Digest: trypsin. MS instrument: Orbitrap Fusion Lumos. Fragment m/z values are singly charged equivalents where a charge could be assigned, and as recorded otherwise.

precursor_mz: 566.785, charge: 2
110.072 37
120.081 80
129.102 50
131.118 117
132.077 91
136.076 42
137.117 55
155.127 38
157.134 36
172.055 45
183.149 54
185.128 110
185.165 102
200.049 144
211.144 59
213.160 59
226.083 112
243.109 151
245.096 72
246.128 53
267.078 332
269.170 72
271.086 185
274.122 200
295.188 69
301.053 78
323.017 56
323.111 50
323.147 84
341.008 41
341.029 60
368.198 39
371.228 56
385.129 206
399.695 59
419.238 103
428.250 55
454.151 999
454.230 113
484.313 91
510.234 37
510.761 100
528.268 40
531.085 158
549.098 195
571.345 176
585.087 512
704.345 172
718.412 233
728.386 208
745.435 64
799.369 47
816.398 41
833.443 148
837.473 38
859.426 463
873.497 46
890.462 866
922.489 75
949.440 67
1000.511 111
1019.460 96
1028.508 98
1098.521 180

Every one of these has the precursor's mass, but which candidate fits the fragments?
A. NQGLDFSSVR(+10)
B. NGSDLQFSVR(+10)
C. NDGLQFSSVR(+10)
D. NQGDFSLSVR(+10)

D (NQGDFSLSVR(+10)). b and y ions that find a matching peak: 5 for A, 2 for B, 2 for C and 8 for D.

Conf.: almost certain
Fragment annotation:
mz,ion
120.081,imm. F
185.128,y1
226.083,b2-NH3
243.109,b2
371.228,y3
484.313,y4
571.345,y5
718.412,y6
833.443,y7
890.462,y8
1000.511,y9-H2O